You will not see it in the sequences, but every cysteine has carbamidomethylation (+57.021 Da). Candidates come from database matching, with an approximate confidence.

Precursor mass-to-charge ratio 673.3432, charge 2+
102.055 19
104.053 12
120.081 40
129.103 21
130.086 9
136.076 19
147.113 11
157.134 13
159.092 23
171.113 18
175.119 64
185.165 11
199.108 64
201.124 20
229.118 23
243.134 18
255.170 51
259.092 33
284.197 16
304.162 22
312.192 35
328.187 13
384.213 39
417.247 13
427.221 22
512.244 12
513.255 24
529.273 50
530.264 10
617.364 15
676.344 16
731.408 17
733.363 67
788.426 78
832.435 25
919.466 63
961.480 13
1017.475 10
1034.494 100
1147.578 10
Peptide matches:
* [Acetyl]-GVIDMGNSLIER | 0.99
Molecular formula: C56H96N16O20S
Theoretical neutral mass: 1344.6708 Da
Backbone bonds with an ion: 9 of 11
From protein: Spectrin alpha chain, non-erythrocytic 1 (SPTAN1, Q13813)
Protein positions: 1608-1619
Taxon: Homo sapiens
Neutral mass: 1344.672 Da
Ion assignments:
y1+: 175.119
y2+: 304.162
y3+: 417.247
y5+: 617.364
y6+: 731.408
y7+: 788.426
y8+: 919.466
y9+: 1034.494
y10+: 1147.578
b2+: 199.108
b3+: 312.192
b4+: 427.221
y9-NH3+: 1017.475
a2+: 171.113
a3+: 284.197
internal SL: 201.124
internal ID: 229.118
internal IE: 243.134
internal VID: 328.187
Imm-E: 102.055
Imm-M: 104.053

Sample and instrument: The origin of the sample is Homo sapiens. Brain homogenized in SDS buffer, ultracentrifuged; pellet solubilized in formic acid; reduced, alkylated, trypsin digested; ERLIC (amine column) fractionation into ~26 fractions; nano C18 LC on Q Exactive, data-dependent HCD top10. Proteins were cut into peptides with trypsin. Ion dissociation was performed by HCD.